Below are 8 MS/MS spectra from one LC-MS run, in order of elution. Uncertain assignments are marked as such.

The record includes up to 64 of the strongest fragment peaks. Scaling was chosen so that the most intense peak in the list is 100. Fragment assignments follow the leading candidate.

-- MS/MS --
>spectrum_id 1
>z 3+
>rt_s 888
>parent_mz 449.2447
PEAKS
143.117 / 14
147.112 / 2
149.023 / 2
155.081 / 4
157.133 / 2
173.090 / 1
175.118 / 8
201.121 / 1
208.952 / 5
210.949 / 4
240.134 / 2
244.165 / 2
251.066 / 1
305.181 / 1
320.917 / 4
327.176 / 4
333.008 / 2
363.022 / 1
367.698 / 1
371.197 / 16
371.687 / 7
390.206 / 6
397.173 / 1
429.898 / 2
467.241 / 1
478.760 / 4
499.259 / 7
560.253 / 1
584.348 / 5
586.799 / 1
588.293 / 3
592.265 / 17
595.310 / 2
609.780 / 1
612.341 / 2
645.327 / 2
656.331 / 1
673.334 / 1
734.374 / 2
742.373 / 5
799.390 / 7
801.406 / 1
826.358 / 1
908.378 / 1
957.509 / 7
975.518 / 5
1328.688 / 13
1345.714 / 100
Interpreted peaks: 175.118: y1, 371.197: b3, 390.206: y3, 478.760: b8²⁺, 499.259: b4, 584.348: a5, 586.799: y10-NH3²⁺, 592.265: y5, 595.310: y10²⁺, 612.341: b5, 734.374: y6, 957.509: y8-H2O, 975.518: y8, 1345.714: p
Peptide call: RVDQLK(me)SDQSR
How sure: 0.90
Calculated monoisotopic mass: 1344.7110 Da
Protein match: Keratin, type II cytoskeletal 1 (KRT1, P04264)

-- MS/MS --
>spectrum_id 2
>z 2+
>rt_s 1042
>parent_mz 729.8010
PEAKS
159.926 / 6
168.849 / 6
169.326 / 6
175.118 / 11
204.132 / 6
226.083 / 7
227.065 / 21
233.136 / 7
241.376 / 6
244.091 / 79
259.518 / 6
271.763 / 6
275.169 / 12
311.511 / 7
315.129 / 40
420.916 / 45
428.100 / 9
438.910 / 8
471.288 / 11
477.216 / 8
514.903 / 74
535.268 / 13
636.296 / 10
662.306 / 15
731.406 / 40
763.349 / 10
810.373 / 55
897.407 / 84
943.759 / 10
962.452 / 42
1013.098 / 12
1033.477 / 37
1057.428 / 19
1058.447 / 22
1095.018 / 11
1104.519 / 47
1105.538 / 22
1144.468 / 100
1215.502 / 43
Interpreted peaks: 175.118: y1, 226.083: b2-H2O, 227.065: b2-NH3, 244.091: b2, 315.129: b3, 535.268: y4, 810.373: y7, 897.407: y8, 1057.428: y9, 1144.468: y10, 1215.502: y11
Peptide call: DQASC(cam)SSSTTC(cam)VR
How sure: 0.99
Calculated monoisotopic mass: 1457.5875 Da
Protein match: Complement component C8 alpha chain (C8A, P07357)

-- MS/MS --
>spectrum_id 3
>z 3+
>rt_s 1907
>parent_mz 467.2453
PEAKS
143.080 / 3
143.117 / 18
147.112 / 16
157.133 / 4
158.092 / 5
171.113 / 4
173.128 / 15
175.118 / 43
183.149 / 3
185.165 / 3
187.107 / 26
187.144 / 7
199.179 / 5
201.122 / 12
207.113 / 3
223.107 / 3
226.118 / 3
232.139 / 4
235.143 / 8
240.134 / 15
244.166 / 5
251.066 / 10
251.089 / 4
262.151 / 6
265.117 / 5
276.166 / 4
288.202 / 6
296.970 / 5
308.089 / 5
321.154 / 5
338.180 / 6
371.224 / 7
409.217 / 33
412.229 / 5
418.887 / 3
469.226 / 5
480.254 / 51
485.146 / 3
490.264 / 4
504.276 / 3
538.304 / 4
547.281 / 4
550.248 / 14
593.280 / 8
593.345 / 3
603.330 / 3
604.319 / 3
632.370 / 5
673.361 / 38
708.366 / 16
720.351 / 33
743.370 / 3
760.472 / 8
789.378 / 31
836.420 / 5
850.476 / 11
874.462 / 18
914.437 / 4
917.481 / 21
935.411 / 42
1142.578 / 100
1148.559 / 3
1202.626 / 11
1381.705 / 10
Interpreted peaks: 143.080: internal-AA, 158.092: y1-NH3, 175.118: y1, 240.134: b2-H2O, 321.154: y2-NH3, 338.180: y2, 409.217: y3, 480.254: y4, 490.264: y8²⁺, 550.248: b4, 593.345: y5, 708.366: y6, 789.378: b6-H2O, 850.476: y7, 1142.578: y9
Peptide call: EKYEK(me)DIAAYR
How sure: 0.90
Calculated monoisotopic mass: 1398.7143 Da

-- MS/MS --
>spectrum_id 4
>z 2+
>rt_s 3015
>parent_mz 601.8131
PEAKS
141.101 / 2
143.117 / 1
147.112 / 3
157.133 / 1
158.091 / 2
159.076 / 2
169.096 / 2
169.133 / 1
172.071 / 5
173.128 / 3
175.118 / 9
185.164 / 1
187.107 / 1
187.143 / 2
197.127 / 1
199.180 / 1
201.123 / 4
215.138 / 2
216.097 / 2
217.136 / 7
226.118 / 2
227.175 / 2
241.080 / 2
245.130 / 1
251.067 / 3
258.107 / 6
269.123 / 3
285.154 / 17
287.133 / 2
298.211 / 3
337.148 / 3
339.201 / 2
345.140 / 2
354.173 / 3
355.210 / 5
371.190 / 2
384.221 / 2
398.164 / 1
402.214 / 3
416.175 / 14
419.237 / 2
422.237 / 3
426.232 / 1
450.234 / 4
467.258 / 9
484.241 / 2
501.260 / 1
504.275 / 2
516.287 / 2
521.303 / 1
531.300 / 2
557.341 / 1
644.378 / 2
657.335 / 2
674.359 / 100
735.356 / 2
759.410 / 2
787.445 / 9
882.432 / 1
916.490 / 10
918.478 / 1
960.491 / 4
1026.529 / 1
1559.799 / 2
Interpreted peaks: 141.101: internal-PA-CO, 158.091: y1-NH3, 159.076: b2, 169.096: internal-PA, 175.118: y1, 216.097: internal-SQ, 245.130: internal-PF, 258.107: internal-QE, 269.123: b3-H2O, 287.133: b3, 345.140: internal-SQE, 371.190: internal-QEI, 398.164: b4-H2O, 402.214: y3-NH3, 416.175: b4, 419.237: y3, 450.234: y8-NH3²⁺, 657.335: y6-NH3, 674.359: y6, 787.445: y7, 916.490: y8, 1026.529: y9-H2O
Peptide call: ASQEIPASPFR
How sure: 0.99
Calculated monoisotopic mass: 1201.6091 Da
Protein match: Filamin-B (FLNB, O75369)

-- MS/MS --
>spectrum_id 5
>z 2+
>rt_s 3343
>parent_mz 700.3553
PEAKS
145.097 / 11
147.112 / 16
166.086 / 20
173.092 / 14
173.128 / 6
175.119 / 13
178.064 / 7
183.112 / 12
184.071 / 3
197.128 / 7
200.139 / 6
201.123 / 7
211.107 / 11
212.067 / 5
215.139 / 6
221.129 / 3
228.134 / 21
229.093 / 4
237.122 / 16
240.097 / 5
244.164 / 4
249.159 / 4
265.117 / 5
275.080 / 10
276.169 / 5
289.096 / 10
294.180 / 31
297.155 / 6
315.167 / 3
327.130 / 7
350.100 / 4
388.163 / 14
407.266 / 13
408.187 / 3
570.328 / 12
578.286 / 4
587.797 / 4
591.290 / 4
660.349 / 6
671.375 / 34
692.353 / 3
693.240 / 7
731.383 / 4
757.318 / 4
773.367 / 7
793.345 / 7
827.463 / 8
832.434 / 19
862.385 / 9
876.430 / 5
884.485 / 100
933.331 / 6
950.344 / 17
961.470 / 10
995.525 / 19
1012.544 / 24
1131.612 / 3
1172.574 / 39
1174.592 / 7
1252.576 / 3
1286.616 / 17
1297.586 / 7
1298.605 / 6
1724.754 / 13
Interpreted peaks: 147.112: y1, 200.139: a2, 211.107: b2-NH3, 228.134: b2, 237.122: internal-TY-CO, 265.117: internal-TY, 275.080: internal-NC(cam), 276.169: y2-H2O, 289.096: internal-C(cam)Q, 294.180: y2, 297.155: internal-GK(fo)T-H2O, 315.167: internal-GK(fo)T, 388.163: b3, 407.266: y3, 570.328: y4, 671.375: y5, 827.463: y6, 884.485: y7, 995.525: y8-NH3, 1012.544: y8, 1172.574: y9, 1286.616: y10
Peptide call: INC(cam)QGK(fo)TYLFK
How sure: 0.90
Calculated monoisotopic mass: 1398.6966 Da
Protein match: Vitronectin (VTN, P04004)

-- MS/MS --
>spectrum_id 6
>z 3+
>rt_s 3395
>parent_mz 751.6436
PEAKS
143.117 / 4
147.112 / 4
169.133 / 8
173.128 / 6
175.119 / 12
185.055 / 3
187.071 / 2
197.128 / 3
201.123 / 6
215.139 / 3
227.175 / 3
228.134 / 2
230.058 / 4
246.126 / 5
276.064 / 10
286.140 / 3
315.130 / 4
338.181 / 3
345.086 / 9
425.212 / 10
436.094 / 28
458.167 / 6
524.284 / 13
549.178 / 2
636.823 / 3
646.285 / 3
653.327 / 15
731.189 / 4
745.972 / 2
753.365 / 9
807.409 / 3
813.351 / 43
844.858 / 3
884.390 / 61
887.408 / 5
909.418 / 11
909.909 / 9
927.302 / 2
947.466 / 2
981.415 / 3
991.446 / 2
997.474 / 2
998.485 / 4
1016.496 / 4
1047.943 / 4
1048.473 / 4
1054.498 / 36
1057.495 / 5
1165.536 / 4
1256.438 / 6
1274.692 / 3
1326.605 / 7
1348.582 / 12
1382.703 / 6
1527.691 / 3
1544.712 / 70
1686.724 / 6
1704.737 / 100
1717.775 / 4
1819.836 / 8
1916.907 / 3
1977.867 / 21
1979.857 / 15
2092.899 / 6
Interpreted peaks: none
Peptide call: unassigned

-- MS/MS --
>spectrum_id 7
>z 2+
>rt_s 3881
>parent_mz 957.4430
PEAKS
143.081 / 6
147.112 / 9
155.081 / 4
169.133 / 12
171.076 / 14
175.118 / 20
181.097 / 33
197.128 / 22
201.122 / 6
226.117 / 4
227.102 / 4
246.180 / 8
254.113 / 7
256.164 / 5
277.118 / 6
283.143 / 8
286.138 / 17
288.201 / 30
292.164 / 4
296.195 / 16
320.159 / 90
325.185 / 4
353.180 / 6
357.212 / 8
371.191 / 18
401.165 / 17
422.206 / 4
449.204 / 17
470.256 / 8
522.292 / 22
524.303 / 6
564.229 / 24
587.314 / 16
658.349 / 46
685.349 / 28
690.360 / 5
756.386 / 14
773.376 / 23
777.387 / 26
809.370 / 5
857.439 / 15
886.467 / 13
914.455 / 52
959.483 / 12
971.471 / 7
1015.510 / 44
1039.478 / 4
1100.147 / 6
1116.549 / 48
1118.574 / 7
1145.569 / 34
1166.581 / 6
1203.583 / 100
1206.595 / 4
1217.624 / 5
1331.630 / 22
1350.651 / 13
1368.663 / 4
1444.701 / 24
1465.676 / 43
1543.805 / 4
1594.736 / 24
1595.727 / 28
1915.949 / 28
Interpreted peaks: 147.112: y1, 246.180: y2, 277.118: internal-FE, 286.138: internal-K(fo)E, 292.164: a2, 320.159: b2, 357.212: y3-H2O, 401.165: internal-K(fo)ED, 449.204: b3, 522.292: y4, 564.229: b4, 685.349: y5, 756.386: y6, 857.439: y7, 914.455: y8, 1015.510: y9, 1116.549: y10, 1203.583: y11, 1350.651: y12, 1465.676: y13, 1594.736: y14, 1595.727: y14 13C
Peptide call: YK(fo)EDFSTTGTAYFEVK
How sure: 0.90
Calculated monoisotopic mass: 1912.8731 Da
Protein match: Complement C5 (C5, P01031)

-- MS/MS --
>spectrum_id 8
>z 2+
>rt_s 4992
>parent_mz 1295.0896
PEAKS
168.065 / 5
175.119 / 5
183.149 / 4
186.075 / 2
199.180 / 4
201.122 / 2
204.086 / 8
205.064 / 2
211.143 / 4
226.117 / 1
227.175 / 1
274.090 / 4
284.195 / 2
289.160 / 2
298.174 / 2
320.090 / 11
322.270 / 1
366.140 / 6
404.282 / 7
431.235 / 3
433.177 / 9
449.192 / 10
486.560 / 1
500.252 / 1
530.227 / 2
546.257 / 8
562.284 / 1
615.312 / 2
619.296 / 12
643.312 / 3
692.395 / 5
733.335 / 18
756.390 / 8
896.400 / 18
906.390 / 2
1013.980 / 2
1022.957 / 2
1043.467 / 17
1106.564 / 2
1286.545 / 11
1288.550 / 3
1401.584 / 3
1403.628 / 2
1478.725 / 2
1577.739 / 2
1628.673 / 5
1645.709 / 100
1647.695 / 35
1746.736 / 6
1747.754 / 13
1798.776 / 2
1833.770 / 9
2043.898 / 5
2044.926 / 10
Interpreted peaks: 175.119: y1, 183.149: internal-PL-CO, 199.180: a2, 201.122: internal-LS, 205.064: internal-GM(ox), 211.143: internal-PL, 227.175: b2, 284.195: b3, 289.160: y2, 298.174: internal-PLS, 320.090: internal-GM(ox)D, 431.235: b4, 433.177: internal-LGM(ox)D, 449.192: y3, 546.257: b5, 562.284: y4, 615.312: a6, 619.296: y5, 643.312: b6, 692.395: b7-CH4SO, 733.335: y6, 756.390: b7, 896.400: y7, 1043.467: y8, 1286.545: y10, 1401.584: y11, 1628.673: y13-NH3, 1645.709: y13, 1746.736: y14, 1747.754: y14 13C, 1833.770: y15, 2043.898: y17
Peptide call: ILGM(ox)DPLSTPFDNEFYNGLC(cam)NR
How sure: 0.99
Calculated monoisotopic mass: 2588.1676 Da
Protein match: Complement component C9 (C9, P02748)

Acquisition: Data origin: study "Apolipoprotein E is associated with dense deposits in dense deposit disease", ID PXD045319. Species sampled: Homo sapiens. The study compares the glomerular proteome of two forms of C3 glomerulopathy, dense deposit disease and C3 glomerulonephritis, to explain why deposits appear dense only in dense deposit disease. Glomeruli were laser-microdissected from kidney biopsies of patient cases and controls and analysed by label-free LC-MS/MS. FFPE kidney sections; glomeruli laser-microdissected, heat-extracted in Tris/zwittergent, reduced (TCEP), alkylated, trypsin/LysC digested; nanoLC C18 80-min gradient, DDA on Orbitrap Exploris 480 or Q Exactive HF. Conditions of this sample: material: laser-microdissected glomeruli (FFPE kidney biopsy); clinical group: dense deposit disease. The peptides result from digestion with trypsin.